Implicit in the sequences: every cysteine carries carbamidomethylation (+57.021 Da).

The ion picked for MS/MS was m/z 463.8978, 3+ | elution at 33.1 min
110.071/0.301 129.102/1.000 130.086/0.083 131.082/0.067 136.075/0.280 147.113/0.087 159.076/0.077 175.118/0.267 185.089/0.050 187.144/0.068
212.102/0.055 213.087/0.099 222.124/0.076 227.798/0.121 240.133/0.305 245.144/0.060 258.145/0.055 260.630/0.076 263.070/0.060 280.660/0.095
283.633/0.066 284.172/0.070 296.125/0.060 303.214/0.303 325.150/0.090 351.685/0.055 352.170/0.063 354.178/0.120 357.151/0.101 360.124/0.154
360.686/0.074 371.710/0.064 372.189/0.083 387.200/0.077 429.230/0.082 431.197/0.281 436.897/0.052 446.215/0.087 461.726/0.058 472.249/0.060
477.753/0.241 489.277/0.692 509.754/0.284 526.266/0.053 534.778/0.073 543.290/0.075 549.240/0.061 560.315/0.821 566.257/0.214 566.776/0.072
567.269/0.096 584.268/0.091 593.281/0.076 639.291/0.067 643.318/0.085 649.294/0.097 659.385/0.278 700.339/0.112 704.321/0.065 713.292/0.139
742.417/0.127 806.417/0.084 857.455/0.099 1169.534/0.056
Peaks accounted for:
| m/z | ion |
|---|---|
| 175.118 | y1 |
| 212.102 | internal NP |
| 213.087 | internal PD |
| 240.133 | b2-H2O |
| 245.144 | y4++ |
| 258.145 | b2 |
| 263.070 | internal DM(+15.99) |
| 280.660 | y5++ |
| 283.633 | b5-H2O++ |
| 303.214 | y2 |
| 354.178 | b3-H2O |
| 357.151 | b6-H2O++ |
| 360.124 | internal PDM(+15.99) |
| 372.189 | b3 |
| 472.249 | y4-NH3 |
| 477.753 | y9-CH4SO++ |
| 489.277 | y4 |
| 509.754 | y9++ |
| 534.778 | y10-CH4SO++ |
| 543.290 | y5-NH3 |
| 560.315 | y5 |
| 566.257 | b5-H2O |
| 566.776 | y10++ |
| 584.268 | b5 |
| 659.385 | y6 |
| 713.292 | b6-H2O |
| 742.417 | y7-CH4SO |
| 806.417 | y7 |
Suggested sequence: EKNPDM(+15.99)VAGEKR
Estimated confidence: 0.99
Modifications: oxidation on M6
Theoretical neutral mass: 1388.6718 Da
Share of listed intensity explained: 54%
Bonds covered: 8 of 11
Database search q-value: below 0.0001
Protein match: Eukaryotic translation initiation factor 2 subunit 2 (Eif2s2, Q99L45)
Taxon: Mus musculus
Observed mass: 1388.672 Da
Residues whose order the peaks leave open: E1-K2, P4-D5, G9-E10

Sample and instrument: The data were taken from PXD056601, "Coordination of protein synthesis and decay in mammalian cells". The sample was prepared from Mus musculus. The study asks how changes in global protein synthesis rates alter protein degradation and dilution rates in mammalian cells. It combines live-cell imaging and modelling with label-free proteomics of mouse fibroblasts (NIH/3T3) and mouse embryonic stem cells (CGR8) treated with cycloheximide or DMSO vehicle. The protease here was trypsin. Spectra from Orbitrap Exploris 480, fragmentation method HCD.